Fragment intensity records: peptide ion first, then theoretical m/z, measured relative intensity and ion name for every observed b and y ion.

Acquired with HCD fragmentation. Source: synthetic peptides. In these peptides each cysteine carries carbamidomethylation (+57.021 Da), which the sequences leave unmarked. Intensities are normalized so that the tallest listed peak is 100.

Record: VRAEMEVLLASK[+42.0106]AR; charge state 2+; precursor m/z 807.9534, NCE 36
175.119 / 100 y1
256.177 / 13 b2
456.257 / 37 b4
503.294 / 13 y4
556.810 / 9 b10^2
574.331 / 32 y5
687.415 / 42 y6
716.340 / 35 b6
758.419 / 12 y13^2
800.499 / 54 y7
815.408 / 44 b7
899.567 / 54 y8
928.492 / 42 b8
1028.610 / 41 y9
1041.576 / 35 b9
1112.613 / 17 b10
1159.650 / 51 y10
1199.645 / 12 b11
1288.693 / 15 y11
1359.730 / 66 y12

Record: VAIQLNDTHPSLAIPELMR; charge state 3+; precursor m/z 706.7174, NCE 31
171.113 / 44 b2
175.119 / 9 y1
284.197 / 13 b3
306.159 / 1 y2
323.173 / 11 y5^2
412.255 / 9 b4
419.243 / 8 y3
525.340 / 2 b5
548.286 / 4 y4
563.818 / 5 y10^2
632.348 / 9 y11^2
645.339 / 65 y5
682.871 / 9 y12^2
740.385 / 6 y13^2
758.423 / 12 y6
797.406 / 27 y14^2
829.460 / 17 y7
853.948 / 59 y15^2
855.457 / 4 b8
917.978 / 28 y16^2
942.544 / 7 y8
974.520 / 20 y17^2
992.516 / 2 b9
1010.038 / 9 y18^2
1029.576 / 9 y9
1126.629 / 100 y10
1263.688 / 7 y11
1364.735 / 4 y12
1479.762 / 2 y13
1593.805 / 1 y14

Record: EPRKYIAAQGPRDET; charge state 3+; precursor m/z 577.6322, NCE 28
120.066 / 17 y1
309.148 / 6 y5^2
337.659 / 7 y6^2
394.227 / 4 b6^2
401.688 / 16 y7^2
429.745 / 6 b7^2
437.207 / 7 y8^2
465.264 / 16 b8^2
472.725 / 3 y9^2
511.299 / 4 b4
529.293 / 24 b9^2
557.804 / 7 b10^2
617.289 / 37 y5
674.310 / 100 y6
741.894 / 9 b13^2
787.446 / 9 b6
802.369 / 43 y7
806.416 / 16 b14^2
858.483 / 7 b7
873.406 / 33 y8
929.520 / 7 b8
944.443 / 21 y9
1057.579 / 3 b9